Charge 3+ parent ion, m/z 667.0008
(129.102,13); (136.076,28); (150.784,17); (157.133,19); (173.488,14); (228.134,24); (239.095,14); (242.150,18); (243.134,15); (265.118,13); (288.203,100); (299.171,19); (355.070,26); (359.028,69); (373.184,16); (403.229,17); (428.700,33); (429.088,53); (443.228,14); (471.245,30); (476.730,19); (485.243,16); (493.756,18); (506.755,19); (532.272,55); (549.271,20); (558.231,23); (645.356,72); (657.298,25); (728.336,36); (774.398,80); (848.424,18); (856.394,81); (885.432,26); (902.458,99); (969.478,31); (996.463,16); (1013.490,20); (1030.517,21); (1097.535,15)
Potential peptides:
- YEQHVAQLQQELEDLR [99%]
Modified residues: none
Precursor mass error: -0.0 ppm
Share of listed intensity explained: 74%
Cleavages seen: 11 of 15
Stretches of unproven order: Y1-H4, L15-R16
Peak assignments:
136.076  Y immonium
242.150  int(QL)
243.134  int(EL)
265.118  a2
288.203  y2
299.171  int(VAQ)
403.229  y3
428.700  b7²⁺
471.245  int(LEDL)
476.730  b8-NH3²⁺
485.243  b8²⁺
506.755  y8-H2O²⁺
532.272  y4
549.271  b9²⁺
558.231  b4
645.356  y5
657.298  b5
728.336  b6
774.398  y6
856.394  b7
885.432  y7-NH3
902.458  y7
969.478  b8
1013.490  y8-NH3
1030.517  y8
1097.535  b9

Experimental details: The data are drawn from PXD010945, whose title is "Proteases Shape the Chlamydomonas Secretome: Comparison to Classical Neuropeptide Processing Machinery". Species sampled: Chlamydomonas reinhardtii. Experimental condition: material: soluble secretome of mating gametes; extract: SDS-PAGE gel slice, tryptic digest. Digestion: trypsin. The instrument in this experiment was Orbitrap Fusion.